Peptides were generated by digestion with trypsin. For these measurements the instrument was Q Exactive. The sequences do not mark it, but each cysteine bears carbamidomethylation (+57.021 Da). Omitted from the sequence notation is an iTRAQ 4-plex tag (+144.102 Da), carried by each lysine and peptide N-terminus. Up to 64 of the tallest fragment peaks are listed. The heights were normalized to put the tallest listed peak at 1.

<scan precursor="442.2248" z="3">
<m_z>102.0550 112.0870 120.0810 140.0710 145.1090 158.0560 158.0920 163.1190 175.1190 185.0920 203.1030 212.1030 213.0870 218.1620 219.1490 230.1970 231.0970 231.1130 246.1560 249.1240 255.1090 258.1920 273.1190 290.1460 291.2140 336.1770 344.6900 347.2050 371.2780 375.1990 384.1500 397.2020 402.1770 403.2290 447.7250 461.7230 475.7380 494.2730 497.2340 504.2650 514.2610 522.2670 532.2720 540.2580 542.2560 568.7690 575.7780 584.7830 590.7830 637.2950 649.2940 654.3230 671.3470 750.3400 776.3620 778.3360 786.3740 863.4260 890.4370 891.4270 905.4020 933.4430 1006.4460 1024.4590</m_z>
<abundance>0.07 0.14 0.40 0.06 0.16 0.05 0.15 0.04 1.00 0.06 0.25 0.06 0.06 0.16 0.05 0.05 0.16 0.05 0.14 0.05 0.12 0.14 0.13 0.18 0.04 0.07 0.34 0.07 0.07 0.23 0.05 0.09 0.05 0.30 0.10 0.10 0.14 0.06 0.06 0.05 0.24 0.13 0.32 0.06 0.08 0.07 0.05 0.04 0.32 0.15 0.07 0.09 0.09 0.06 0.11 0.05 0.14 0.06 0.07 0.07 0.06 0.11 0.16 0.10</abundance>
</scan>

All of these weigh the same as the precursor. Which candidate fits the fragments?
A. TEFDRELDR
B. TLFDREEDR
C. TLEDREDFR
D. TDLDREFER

The answer is TEFDRELDR, option A.

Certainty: near certain
Marked peaks: {"E immonium": 102.0550, "R-NH3 immonium": 112.0870, "F immonium": 120.0810, "intact tag": 145.1090, "y1-NH3": 158.0920, "y1": 175.1190, "a1": 218.1620, "b1": 246.1560, "y2-NH3": 273.1190, "y2": 290.1460, "y5-NH3++": 336.1770, "y5++": 344.6900, "a2": 347.2050, "b2": 375.1990, "b5++": 397.2020, "y3": 403.2290, "b6++": 461.7230, "y7++": 475.7380, "a3": 494.2730, "y4-H2O": 514.2610, "b3": 522.2670, "y4": 532.2720, "y8++": 540.2580, "b8++": 575.7780, "b4": 637.2950, "y5-NH3": 671.3470, "b5-NH3": 776.3620, "y6-NH3": 786.3740, "y7-NH3": 933.4430}